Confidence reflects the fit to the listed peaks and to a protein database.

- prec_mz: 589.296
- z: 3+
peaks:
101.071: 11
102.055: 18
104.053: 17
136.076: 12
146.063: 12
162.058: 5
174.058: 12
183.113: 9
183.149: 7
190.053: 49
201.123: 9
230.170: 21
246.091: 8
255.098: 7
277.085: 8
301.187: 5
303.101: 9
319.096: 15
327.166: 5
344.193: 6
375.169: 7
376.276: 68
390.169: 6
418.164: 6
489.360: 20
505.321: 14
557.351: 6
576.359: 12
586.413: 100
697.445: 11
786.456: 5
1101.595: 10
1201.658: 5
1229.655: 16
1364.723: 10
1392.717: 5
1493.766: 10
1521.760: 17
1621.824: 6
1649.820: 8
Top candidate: (+42.01)-M(+15.99)EVM(+15.99)NLMEQPIK(+229.16)
Conf.: 60%
Could also be: (+42.01)-M(+15.99)EVMNLM(+15.99)EQPIK(+229.16), probability 40%
The doubt is over which residue is modified.
Protein: Junction plakoglobin (JUP, P14923) | Observed mass: 1764.866 Da
Fragment assignments (top candidate): y1 at 376.276 | y2 at 489.360 | y3 at 586.413 | b1 at 190.053 | b2 at 319.096 | b3 at 418.164 | y4-NH3 at 697.445 | b2-CH4SO at 255.098 | a1 at 162.058 | a3 at 390.169 | int M(+15.99)NL at 375.169 | imm. Q at 101.071 | imm. E at 102.055 | imm. M at 104.053 | tag ion at 230.170

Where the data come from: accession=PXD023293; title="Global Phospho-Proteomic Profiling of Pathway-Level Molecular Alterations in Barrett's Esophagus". The biological source of the sample is Homo sapiens. Conditions of this sample: material: esophageal biopsy; multiplexed: Barrett's esophagus, paired adjacent normal and non-Barrett's control biopsies. The peptides result from digestion with trypsin. Data acquired on Q Exactive HF-X. Fragments with a clear isotope pattern were recalculated as singly charged ions.